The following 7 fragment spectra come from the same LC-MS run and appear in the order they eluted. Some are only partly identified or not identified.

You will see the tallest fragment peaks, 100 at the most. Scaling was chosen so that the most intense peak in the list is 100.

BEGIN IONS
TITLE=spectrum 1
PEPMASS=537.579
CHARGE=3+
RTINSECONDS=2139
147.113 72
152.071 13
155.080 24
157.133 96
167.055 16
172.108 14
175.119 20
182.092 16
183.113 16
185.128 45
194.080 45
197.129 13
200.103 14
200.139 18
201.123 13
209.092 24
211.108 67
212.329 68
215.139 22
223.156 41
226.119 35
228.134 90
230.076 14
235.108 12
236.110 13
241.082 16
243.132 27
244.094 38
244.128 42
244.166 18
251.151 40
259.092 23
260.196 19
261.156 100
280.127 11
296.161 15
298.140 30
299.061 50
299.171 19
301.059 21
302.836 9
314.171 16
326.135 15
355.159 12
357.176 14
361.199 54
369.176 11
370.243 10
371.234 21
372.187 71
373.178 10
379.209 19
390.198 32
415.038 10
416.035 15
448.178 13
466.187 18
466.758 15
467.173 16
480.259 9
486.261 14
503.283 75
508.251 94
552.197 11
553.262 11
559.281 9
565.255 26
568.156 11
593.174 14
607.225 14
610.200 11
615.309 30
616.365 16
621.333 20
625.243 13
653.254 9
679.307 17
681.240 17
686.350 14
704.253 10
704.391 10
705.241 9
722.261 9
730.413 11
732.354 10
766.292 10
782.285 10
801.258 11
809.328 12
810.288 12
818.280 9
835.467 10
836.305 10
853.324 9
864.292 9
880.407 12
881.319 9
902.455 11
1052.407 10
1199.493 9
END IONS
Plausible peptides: {"VQALEEANNDLENK with an aluminium ion in place of three protons (+23.958 Da) (unlocalised)": "90%"}
Protein match: Keratin, type I cytoskeletal 9 (KRT9, P35527) | Precursor neutral mass: 1609.715 Da
Assignments: y1 147.113 | a2 200.139 | b2-NH3 211.108 | b2 228.134 | y2-NH3 244.128 | y2 261.156 | b3 299.171 | int. LEN 357.176 | y3-H2O 372.187 | y3 390.198 | int. QALE(al) 466.187 | int. ALE(al)E 467.173 | y4-NH3 486.261 | y4 503.283 | b5 565.255 | y6 732.354

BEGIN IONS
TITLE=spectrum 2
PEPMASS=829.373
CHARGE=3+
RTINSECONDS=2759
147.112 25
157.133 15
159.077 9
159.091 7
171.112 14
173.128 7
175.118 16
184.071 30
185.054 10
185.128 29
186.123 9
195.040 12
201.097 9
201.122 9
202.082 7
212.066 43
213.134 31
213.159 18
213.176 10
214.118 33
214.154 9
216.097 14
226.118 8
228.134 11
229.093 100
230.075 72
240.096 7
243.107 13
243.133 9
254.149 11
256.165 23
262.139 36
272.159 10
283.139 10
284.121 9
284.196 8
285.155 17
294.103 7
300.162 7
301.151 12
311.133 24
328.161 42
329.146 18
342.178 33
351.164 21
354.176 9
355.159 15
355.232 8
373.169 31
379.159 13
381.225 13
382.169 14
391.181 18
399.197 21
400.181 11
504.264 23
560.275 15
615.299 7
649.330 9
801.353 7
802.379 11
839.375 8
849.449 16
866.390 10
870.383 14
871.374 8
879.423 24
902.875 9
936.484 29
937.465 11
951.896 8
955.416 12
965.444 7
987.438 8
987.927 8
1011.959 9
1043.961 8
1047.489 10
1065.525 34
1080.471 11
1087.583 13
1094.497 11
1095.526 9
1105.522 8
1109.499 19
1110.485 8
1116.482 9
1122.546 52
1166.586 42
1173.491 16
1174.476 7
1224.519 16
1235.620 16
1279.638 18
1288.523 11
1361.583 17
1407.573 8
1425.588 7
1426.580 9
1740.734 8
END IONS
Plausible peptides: {"NNVAIAVTYN(deam)HDGSYSM(ox)QIEDK": "70%", "NNVAIAVTYNHDGSYSM(ox)QIEDK at M+1": "15%"}
A deamidated peptide is hard to tell from a heavier isotope of the unmodified one.
Protein match: Methylcrotonoyl-CoA carboxylase subunit alpha, mitochondrial (MCCC1, Q96RQ3) | Precursor neutral mass: 2485.097 Da
Assignments for the first candidate: y1 147.112 | a2 201.097 | b2-NH3 212.066 | b2 229.093 | int. AVT-H2O 254.149 | int. AIA 256.165 | y2 262.139 | int. AVT 272.159 | int. VAI 284.196 | int. NVA 285.155 | a3 300.162 | b3-NH3 311.133 | b3 328.161 | int. VAIA 355.232 | y3-H2O 373.169 | b4-NH3 382.169 | y3 391.181 | b4 399.197 | y4 504.264 | y5-NH3 615.299 | y7 866.390 | y15^2+ 902.875 | y17^2+ 987.927 | y9 1116.482 | y11 1288.523 | y12-CH4SO 1361.583 | y12-H2O 1407.573 | y12 1425.588 | y12 iso1 1426.580 | y15-CH4SO 1740.734

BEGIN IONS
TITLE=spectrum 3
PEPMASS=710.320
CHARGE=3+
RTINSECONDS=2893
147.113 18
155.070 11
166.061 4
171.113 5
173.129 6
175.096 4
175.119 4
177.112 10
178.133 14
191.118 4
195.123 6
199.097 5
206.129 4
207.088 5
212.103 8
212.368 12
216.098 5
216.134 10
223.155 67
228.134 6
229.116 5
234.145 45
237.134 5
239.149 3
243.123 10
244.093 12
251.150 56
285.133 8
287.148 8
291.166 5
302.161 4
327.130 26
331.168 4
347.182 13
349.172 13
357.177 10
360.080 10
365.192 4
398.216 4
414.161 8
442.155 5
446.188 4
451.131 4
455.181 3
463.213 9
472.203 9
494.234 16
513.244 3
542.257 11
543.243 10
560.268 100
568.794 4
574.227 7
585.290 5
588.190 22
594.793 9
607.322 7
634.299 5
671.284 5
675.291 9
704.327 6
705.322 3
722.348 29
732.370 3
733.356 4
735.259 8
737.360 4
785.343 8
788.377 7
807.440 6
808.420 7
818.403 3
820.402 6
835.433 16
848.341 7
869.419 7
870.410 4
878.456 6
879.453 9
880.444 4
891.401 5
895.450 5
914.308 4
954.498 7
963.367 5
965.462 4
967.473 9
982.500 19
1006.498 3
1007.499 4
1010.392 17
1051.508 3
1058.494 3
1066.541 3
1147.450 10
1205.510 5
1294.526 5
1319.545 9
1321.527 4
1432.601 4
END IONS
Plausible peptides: {"HLNEIDLFHC(cys)IDPNDSK": "90%"}
Elemental formula: C90H137N25O31S2 | Monoisotopic mass: 2127.9354 Da | Bonds covered: 15 of 16 | Protein match: Prostaglandin E synthase 3 (PTGES3, Q15185) | Precursor neutral mass: 2127.938 Da
Assignments: y1 147.113 | int. PN 212.103 | int. NE-CO 216.098 | y2-H2O 216.134 | a2 223.155 | int. LN 228.134 | int. ID 229.116 | y2 234.145 | int. NE 244.093 | b2 251.150 | int. FH 285.133 | int. DPN 327.130 | b3-H2O 347.182 | y3 349.172 | int. LNE 357.177 | int. HC(cys) 360.080 | b3 365.192 | int. LFH 398.216 | int. PNDS 414.161 | int. DPND 442.155 | y4-NH3 446.188 | int. C(cys)ID 451.131 | y4 463.213 | int. NEID 472.203 | b4 494.234 | int. DLFH 513.244 | y5-H2O 542.257 | y5-NH3 543.243 | y5 560.268 | y9^2+ 574.227 | int. HC(cys)ID 588.190 | b5 607.322 | b10^2+ 671.284 | y6 675.291 | b6-NH3 705.322 | b6 722.348 | b12^2+ 785.343 | y7 788.377 | a7 807.440 | b7-NH3 818.403 | b7 835.433 | a8 954.498 | b8-NH3 965.462 | b8 982.500 | y8 1010.392 | y9 1147.450 | y10 1294.526

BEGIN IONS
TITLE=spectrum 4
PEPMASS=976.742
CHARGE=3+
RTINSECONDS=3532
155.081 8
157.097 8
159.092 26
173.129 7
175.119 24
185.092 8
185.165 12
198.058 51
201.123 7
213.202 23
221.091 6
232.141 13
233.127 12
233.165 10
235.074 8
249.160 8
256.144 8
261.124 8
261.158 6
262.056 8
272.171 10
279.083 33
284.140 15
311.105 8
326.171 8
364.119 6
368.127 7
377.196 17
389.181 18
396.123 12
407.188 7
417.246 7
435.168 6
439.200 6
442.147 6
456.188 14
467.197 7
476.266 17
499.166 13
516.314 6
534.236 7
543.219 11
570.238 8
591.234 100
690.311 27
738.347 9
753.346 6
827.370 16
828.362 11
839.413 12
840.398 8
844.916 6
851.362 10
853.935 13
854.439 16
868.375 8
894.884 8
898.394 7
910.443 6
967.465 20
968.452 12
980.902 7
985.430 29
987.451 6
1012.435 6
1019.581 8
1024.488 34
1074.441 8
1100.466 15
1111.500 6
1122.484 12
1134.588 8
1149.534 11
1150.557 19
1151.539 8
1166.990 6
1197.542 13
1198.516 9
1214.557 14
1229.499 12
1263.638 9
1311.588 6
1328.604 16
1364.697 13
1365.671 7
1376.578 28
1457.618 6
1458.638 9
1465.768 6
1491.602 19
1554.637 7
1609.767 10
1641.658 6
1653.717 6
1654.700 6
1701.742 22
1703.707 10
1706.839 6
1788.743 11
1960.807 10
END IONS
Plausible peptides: {"MM(ox)YGVSPWGDSPIDFEDSAHVPC(cys)PR": "55%", "M(ox)MYGVSPWGDSPIDFEDSAHVPC(cys)PR": "30%"}
These differ only in where the modification sits.
Protein match: Acetyl-CoA carboxylase 1 (ACACA, Q13085) | Precursor neutral mass: 2927.204 Da
Assignments for the first candidate: imm. W 159.092 | y1 175.119 | y2 272.171 | b2 279.083 | int. PID 326.171 | int. M(ox)YG 368.127 | b4-CH4SO 435.168 | b3 442.147 | int. PWGD 456.188 | int. M(ox)YGV 467.197 | b4 499.166 | b5-CH4SO 534.236 | int. PWGDS 543.219 | y4 591.234 | y5 690.311 | y6 827.370 | y14^2+ 851.362 | y15^2+ 894.884 | y7 898.394 | y17^2+ 980.902 | y8 985.430 | y9 1100.466 | y19^2+ 1122.484 | y10 1229.499 | y11 1376.578 | y12 1491.602 | y14 1701.742 | y15 1788.743 | y17 1960.807

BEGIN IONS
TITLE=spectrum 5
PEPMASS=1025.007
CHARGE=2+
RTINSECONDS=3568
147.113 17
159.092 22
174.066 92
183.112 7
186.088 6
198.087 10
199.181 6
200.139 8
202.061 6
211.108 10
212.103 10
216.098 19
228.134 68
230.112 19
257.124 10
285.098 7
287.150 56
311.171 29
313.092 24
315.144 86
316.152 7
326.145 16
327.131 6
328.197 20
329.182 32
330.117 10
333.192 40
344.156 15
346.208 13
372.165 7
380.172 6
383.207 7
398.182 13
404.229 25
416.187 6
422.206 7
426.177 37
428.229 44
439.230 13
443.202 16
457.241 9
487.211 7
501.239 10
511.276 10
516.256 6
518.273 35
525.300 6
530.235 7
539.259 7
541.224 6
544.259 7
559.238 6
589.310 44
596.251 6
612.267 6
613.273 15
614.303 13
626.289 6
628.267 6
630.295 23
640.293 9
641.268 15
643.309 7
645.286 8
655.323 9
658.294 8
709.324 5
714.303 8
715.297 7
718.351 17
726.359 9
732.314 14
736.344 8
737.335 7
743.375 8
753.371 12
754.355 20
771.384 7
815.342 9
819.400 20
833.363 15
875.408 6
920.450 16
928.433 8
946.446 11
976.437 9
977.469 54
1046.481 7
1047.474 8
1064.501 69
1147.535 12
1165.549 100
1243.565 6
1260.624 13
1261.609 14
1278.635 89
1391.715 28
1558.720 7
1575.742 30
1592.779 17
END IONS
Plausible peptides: none found
Precursor neutral mass: 2047.999 Da

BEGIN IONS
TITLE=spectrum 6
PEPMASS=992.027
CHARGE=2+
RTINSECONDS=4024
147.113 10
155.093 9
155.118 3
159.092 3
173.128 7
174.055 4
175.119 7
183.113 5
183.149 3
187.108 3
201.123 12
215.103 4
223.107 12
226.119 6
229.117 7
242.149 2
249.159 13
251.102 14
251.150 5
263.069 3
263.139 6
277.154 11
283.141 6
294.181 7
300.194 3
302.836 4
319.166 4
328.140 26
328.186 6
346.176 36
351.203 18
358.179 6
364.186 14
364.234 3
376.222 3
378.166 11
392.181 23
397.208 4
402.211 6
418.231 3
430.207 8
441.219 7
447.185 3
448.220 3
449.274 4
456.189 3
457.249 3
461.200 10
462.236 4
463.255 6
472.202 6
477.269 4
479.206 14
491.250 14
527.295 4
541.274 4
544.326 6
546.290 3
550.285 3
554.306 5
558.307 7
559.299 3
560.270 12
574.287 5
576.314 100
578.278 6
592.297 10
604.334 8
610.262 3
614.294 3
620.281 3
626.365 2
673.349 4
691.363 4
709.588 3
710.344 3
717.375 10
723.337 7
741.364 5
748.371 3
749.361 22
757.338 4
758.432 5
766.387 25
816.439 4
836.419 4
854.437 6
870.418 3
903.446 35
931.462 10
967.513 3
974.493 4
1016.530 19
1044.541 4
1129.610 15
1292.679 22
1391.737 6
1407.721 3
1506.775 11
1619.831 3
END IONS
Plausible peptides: {"LSYLDVYLIHW(kyn)PQGFK": "90%"}
Elemental formula: C97H139N21O24 | Monoisotopic mass: 1982.0302 Da | Bonds covered: 13 of 15 | Precursor neutral mass: 1982.039 Da
Assignments: y1 147.113 | imm. W 159.092 | a2 173.128 | b2-H2O 183.113 | int. DV-CO 187.108 | b2 201.123 | int. DV 215.103 | int. SY-CO 223.107 | int. PQ 226.119 | int. LD 229.117 | int. SY 251.102 | int. IH 251.150 | int. VY 263.139 | y2-NH3 277.154 | int. PQG 283.141 | y2 294.181 | int. HW(kyn) 328.140 | int. LDV 328.186 | b3-H2O 346.176 | y3 351.203 | b3 364.186 | int. LIH 364.234 | int. VYL 376.222 | int. DVY 378.166 | int. YLD 392.181 | int. PQGF 430.207 | a4 449.274 | y4-NH3 462.236 | b4 477.269 | int. YLDV 491.250 | int. YLIH 527.295 | int. LIHW(kyn) 554.306 | b5-H2O 574.287 | y5 576.314 | b5 592.297 | b6-H2O 673.349 | b6 691.363 | y6-NH3 749.361 | y6 766.387 | b7-H2O 836.419 | b7 854.437 | y7 903.446 | b8 967.513 | y8 1016.530 | y9 1129.610 | y10 1292.679 | y11 1391.737 | b11 1407.721 | y12 1506.775

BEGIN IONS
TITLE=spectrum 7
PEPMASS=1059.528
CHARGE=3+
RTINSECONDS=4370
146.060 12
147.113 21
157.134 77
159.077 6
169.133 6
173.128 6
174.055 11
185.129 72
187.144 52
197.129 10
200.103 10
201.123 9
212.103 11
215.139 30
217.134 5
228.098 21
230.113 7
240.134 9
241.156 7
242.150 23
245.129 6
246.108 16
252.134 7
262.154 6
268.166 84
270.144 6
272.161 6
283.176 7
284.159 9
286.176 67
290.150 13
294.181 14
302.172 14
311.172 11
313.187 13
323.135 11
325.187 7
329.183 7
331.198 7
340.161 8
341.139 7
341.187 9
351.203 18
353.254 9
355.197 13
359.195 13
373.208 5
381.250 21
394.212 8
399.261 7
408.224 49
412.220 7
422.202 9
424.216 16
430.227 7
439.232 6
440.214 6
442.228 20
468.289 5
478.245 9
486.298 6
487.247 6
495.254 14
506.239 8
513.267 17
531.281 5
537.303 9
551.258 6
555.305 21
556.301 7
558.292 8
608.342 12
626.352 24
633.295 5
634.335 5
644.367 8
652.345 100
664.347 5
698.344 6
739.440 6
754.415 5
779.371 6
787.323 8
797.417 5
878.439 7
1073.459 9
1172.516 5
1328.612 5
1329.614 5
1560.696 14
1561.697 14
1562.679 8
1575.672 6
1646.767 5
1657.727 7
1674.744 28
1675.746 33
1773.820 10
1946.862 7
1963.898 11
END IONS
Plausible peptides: {"AITISSALQAGTVWVN(deam)CYGVVSAQCPFGGFK at M+1": "50%", "AITISSALQAGTVWVNCYGVVSAQCPFGGFK at M+2": "15%", "AITISSALQ(deam)AGTVWVNCYGVVSAQCPFGGFK at M+1": "15%", "AITISSALQAGTVWVNCYGVVSAQ(deam)CPFGGFK at M+1": "10%"}
A deamidated peptide is hard to tell from a heavier isotope of the unmodified one.
Protein match: Aldehyde dehydrogenase 1A1 (ALDH1A1, P00352) | Precursor neutral mass: 3175.562 Da (M+1 peak)
Assignments for the first candidate: y1 147.113 | a2 157.134 | int. SA 159.077 | int. IS-CO 173.128 | b2 185.129 | int. IT-CO 187.144 | int. IT-H2O 197.129 | int. QA 200.103 | int. IS 201.123 | int. AGT-H2O 212.103 | int. IT 215.139 | int. PF-CO 217.134 | int. SSA-H2O 228.098 | int. AGT 230.113 | int. LQ 242.150 | int. PF 245.129 | int. SSA 246.108 | b3-H2O 268.166 | int. SAL 272.161 | int. TIS-H2O 284.159 | b3 286.176 | y2 294.181 | int. TIS 302.172 | int. ALQ 313.187 | int. AGTV 329.183 | y3 351.203 | int. ISSA 359.195 | b4-H2O 381.250 | b4 399.261 | y4 408.224 | int. PFGGF 506.239 | b7-H2O 626.352 | b7 644.367 | y6 652.345 | b8-H2O 739.440

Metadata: Sample species: Homo sapiens. Sample conditions: strain: A549; material: cells; extract: streptavidin pull-down of biotinylated proteins. Cleavage enzyme: trypsin. The spectra come from Q Exactive HF, and fragmentation was by HCD.